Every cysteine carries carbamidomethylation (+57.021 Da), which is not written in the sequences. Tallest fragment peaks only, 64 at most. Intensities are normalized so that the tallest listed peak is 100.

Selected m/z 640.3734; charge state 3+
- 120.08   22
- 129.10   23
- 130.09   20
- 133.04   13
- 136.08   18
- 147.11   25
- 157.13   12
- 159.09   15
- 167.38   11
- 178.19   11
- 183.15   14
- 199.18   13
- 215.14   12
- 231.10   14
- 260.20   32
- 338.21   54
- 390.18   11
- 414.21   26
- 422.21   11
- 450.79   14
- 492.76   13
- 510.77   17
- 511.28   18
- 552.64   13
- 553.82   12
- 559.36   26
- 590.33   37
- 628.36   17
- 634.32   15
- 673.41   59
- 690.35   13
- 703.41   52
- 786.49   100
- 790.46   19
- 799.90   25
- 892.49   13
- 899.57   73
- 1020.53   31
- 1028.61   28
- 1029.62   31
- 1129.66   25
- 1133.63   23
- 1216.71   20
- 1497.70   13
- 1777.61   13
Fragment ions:
147.11	y1+ +K
260.20	y2+ +L
559.36	y4+ +WI
673.41	y5+ +N
786.49	y6+ +L
899.57	y7+ +L
1028.61	y8+ +E
1129.66	y9+ +T
1216.71	y10+ +S
129.10	b2++ +KK
590.33	b5+ +FDA
703.41	b6+ +I
790.46	b7+ +S
1020.53	b9+ +TE
510.77	b9++
1133.63	b10+ +L
130.09	y1-NH3+
231.10	TE internal
414.21	LNW internal
120.08	immonium F
159.09	immonium W
511.28	b9++ iso1
1029.62	y8+ iso1
Candidate: KKFDAISTELLNWILK
Confidence in the match: near certain, 99%
PTMs: none
Molecular formula: C91H147N21O24
Calculated monoisotopic mass: 1918.0928 Da
Explained intensity: 68%
Cleavages seen: 11 of 15
Taxon: Mus musculus
Neutral mass: 1918.098 Da
Residues the ladder does not order: F3-A5, W13-I14

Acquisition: Species sampled: Mus musculus. Conditions of this sample: material: primary myoblasts; genotype: floxed control (Tnf flox); time: 2 days differentiation; extract: nuclear protein fraction. Enzyme: trypsin. Mass spectrometer: Orbitrap Exploris 480. Fragmentation method: HCD.